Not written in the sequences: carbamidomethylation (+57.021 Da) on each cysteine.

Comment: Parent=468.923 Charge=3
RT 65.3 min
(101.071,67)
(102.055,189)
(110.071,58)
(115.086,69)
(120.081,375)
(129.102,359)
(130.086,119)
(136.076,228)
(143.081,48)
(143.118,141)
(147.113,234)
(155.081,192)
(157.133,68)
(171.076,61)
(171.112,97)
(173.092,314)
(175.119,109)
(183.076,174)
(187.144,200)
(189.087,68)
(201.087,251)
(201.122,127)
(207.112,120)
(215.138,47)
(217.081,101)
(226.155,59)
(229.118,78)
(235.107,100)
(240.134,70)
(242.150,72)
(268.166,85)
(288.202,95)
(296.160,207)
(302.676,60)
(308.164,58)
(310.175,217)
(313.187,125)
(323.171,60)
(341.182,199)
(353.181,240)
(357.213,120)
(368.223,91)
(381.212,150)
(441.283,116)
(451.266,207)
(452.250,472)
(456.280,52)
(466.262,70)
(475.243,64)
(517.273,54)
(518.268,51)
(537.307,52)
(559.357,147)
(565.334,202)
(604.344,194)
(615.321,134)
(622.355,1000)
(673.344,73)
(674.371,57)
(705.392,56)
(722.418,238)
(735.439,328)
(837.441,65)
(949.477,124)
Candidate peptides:
1) VEKVPM[+15.9949]TPGGFVK (0.99)
Modifications: oxidation on M6
Monoisotopic mass: 1403.7483 Da
Cleavages seen: 6 of 12
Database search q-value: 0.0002
Residues the ladder does not order: V1-E2, P5-M6, P8-V12
Fragment ions: 102.06 imm. E; 120.08 imm. F; 129.10 y1-18; 130.09 y1-17; 147.11 y1; 201.12 a2; 229.12 b2; 268.17 b5-18(2+); 302.68 y6(2+); 357.21 b3; 456.28 b4; 475.24 y9(2+); 604.34 y6; 705.39 y7; 949.48 y9
Likely interfering peptide: EALGLAAYK [z=2] - 201.09 b2; 310.18 y2; 381.21 y3; 452.25 y4; 565.33 y5; 622.36 y6; 735.44 y7

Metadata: The protein sample was treated with trypsin for digestion. Mass spectrometer: Orbitrap Exploris 480. Fragmentation method: HCD.